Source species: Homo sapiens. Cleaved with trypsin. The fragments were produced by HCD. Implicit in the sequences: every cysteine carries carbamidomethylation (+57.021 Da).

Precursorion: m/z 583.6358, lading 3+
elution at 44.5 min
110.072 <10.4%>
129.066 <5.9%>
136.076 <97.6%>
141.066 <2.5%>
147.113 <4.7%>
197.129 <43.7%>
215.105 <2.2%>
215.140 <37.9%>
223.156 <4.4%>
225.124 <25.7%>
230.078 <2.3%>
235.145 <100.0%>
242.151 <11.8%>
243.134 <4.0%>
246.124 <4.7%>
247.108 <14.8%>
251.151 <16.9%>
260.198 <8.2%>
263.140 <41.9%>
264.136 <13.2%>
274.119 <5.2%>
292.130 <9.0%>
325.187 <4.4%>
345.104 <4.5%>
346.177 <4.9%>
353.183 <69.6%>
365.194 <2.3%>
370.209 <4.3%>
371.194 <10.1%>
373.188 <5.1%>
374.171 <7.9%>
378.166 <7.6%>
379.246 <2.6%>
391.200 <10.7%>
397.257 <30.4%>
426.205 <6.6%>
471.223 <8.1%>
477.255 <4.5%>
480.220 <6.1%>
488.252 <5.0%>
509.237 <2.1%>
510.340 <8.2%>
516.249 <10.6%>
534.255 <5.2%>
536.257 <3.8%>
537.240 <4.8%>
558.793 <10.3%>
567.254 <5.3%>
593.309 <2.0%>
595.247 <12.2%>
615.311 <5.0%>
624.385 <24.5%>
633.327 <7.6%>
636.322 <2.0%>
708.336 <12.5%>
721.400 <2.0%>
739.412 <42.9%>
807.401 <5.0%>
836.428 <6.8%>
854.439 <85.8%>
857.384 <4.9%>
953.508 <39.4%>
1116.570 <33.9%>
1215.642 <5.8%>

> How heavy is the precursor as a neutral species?
A neutral mass of 1747.886 Da follows from (m/z − 1.00728) × 3.

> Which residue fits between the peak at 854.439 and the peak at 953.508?
The match is valine (V): gap 99.069, residue mass 99.068.

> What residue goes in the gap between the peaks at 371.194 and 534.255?
A difference of 163.061 is observed; it matches tyrosine (Y), residue mass 163.063.

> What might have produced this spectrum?
ELQYVYVDN(+0.98)NIHLK
Probability correct: 0.98
Close rivals: none

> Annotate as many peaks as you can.
235.145 -> YV-CO internal, 136.076 -> imm. Y, 854.439 -> y7, 353.183 -> b3-H2O, 739.412 -> y6, 263.140 -> YV internal, 953.508 -> y8, 215.140 -> a2, 1116.570 -> y9, 397.257 -> y3, 225.124 -> b2-H2O, 624.385 -> y5, 251.151 -> IH internal, 264.136 -> QY-CO internal, 242.151 -> LQ internal, 391.200 -> QYV internal, 516.249 -> b4-H2O, 110.072 -> imm. H, 558.793 -> y9(2+), 371.194 -> b3, 292.130 -> QY internal, 260.198 -> y2, 510.340 -> y4, 378.166 -> YVD internal, 633.327 -> b5, 836.428 -> y7-H2O, 426.205 -> YVY internal, 480.220 -> N(+0.98)NIH internal, 1215.642 -> y10, 534.255 -> b4, 615.311 -> b5-H2O, 147.113 -> y1, 477.255 -> y8(2+), 345.104 -> DN(+0.98)N internal, 223.156 -> IH-CO internal, 370.209 -> y6(2+), 243.134 -> b2, 379.246 -> y3-H2O, 365.194 -> NIH internal, 230.078 -> N(+0.98)N internal, 215.105 -> VD internal

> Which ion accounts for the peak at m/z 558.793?
You are looking at y9(2+) at m/z 558.793, which corresponds to the last 9 residues (YVDNNIHLK), charge 2+.

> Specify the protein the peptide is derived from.
Leucine-rich repeat-containing protein 28 (LRRC28, Q86X40), residues 204 to 217.

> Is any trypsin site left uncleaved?
It has none.